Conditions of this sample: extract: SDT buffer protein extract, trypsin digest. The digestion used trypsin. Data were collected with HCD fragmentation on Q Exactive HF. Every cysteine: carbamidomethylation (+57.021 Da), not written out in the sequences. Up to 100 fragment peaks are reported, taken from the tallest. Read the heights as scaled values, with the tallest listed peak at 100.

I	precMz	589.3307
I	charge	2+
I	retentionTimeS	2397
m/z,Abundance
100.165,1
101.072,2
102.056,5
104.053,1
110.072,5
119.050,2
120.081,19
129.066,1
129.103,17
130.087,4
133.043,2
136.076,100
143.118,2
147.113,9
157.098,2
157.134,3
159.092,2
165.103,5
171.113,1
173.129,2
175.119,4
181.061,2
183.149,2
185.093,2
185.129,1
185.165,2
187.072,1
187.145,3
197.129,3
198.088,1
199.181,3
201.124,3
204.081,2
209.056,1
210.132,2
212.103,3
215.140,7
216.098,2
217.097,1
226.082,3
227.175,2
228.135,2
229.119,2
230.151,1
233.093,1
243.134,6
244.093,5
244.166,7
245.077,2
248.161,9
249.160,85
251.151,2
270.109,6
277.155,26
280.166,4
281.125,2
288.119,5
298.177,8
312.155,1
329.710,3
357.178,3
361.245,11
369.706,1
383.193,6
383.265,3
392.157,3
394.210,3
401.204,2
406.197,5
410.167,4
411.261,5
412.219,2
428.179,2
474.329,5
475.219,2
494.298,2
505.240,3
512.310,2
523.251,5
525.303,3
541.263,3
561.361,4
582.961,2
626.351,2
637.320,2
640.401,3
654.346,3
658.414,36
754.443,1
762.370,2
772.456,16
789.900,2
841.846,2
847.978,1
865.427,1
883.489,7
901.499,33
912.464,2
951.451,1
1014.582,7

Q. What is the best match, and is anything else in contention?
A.
1) YLENPSLLTK | 0.99

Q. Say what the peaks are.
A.
- y1, 147.113
- y2, 248.161
- y3, 361.245
- y4, 474.329
- y5, 561.361
- y6, 658.414
- y6++, 329.710
- y7, 772.456
- y8, 901.499
- y9, 1014.582
- b2, 277.155
- b3, 406.197
- y1-H2O, 129.103
- y1-NH3, 130.087
- y2-H2O, 230.151
- y6-H2O, 640.401
- y7-H2O, 754.443
- y8-H2O, 883.489
- a2, 249.160
- int(PS-CO), 157.098
- int(SL-CO), 173.129
- int(PS), 185.093
- int(LT-CO), 187.145
- int(LT-H2O), 197.129
- int(LL-CO), 199.181
- int(SL), 201.124
- int(NP), 212.103
- int(LT), 215.140
- int(EN-CO), 216.098
- int(EN-H2O), 226.082
- int(LL), 227.175
- int(LE), 243.134
- int(EN), 244.093
- int(PSL-H2O), 280.166
- int(PSL), 298.177
- int(LEN), 357.178
- int(PSLL), 411.261
- int(NPSL), 412.219
- int(ENPS), 428.179
- int(PSLLT), 512.310
- E immonium, 102.056
- Y immonium, 136.076

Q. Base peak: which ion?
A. m/z 136.076 is due to Y immonium, that is, the immonium ion of tyrosine.